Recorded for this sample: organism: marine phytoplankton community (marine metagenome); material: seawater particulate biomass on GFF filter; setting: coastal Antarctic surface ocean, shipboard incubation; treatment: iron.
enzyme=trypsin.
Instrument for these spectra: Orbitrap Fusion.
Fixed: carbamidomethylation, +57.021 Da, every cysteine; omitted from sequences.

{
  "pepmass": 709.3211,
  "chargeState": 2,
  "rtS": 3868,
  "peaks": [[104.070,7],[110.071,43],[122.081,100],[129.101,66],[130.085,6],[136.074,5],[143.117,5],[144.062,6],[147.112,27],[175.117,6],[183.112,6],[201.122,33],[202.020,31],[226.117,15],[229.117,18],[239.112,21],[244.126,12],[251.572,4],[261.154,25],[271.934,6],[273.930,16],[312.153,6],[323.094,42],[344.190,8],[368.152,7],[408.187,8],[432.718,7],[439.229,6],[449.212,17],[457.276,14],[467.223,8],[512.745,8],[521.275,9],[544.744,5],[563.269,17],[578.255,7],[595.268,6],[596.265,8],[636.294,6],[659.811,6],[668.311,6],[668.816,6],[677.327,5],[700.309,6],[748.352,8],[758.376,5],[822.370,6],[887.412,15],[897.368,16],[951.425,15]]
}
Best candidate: EVTHEWDLM[Oxidation]NK, probability 0.99
Modifications: oxidation on M9 | Theoretical neutral mass: 1416.6344 Da | Error: -4.7 ppm | Share of listed intensity explained: 57% | Backbone bonds with an ion: 9 of 10 | Measured neutral mass: 1416.628 Da
Labelled peaks:
m/z 147.11: y1
m/z 261.15: y2
m/z 408.19: y3
m/z 521.28: y4
m/z 636.29: y5
m/z 822.37: y6
m/z 951.43: y7
m/z 544.74: y8^2
m/z 595.27: y9^2
m/z 229.12: b2
m/z 467.22: b4
m/z 596.27: b5
m/z 897.37: b7
m/z 129.10: y1-H2O
m/z 130.09: y1-NH3
m/z 244.13: y2-NH3
m/z 344.19: y3-CH4SO
m/z 457.28: y4-CH4SO
m/z 758.38: y6-CH4SO
m/z 512.75: y8-CH4SO^2
m/z 563.27: y9-CH4SO^2
m/z 312.15: b3-H2O
m/z 449.21: b4-H2O
m/z 578.26: b5-H2O
m/z 201.12: a2
m/z 439.23: a4
m/z 700.31: precursor-H2O^2
m/z 368.15: int. THE
m/z 110.07: immonium H